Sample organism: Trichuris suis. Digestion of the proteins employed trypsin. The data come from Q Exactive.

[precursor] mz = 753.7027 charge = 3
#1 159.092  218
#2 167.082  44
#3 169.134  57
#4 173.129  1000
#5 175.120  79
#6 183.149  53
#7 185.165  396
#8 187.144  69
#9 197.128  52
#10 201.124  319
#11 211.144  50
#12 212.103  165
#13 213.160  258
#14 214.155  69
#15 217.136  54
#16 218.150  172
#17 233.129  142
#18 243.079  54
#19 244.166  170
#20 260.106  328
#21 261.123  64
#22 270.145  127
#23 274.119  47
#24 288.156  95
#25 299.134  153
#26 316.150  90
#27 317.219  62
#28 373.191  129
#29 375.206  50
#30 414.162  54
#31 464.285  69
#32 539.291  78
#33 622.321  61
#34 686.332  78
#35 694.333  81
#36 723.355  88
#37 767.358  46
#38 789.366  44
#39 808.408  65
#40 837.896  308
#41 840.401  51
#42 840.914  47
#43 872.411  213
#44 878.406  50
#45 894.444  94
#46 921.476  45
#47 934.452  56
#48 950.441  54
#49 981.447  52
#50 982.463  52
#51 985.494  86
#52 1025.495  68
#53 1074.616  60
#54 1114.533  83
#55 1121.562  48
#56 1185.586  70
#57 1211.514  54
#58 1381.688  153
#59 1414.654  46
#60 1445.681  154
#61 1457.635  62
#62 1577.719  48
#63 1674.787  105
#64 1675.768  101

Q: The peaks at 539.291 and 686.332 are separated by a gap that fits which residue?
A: Observed difference: 147.041. Matching residue: methionine (M) with oxidation. Residue mass: 147.035.

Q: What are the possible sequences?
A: SISIDPNSPYAELWM[Oxidation]GTHPK
Assignment confidence: 0.90
Next best: none

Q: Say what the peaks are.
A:
159.092  immonium W
173.129  a2
201.124  b2
233.129  y4-NH3^2+
244.166  y2
270.145  b3-H2O
288.156  b3
299.134  internal PNS
316.150  internal SID
414.162  internal DPNS
539.291  y5
686.332  y6
723.355  y12^2+
808.408  y7-CH4SO
872.411  y7
985.494  y8
1114.533  y9
1185.586  y10
1381.688  y12-CH4SO
1445.681  y12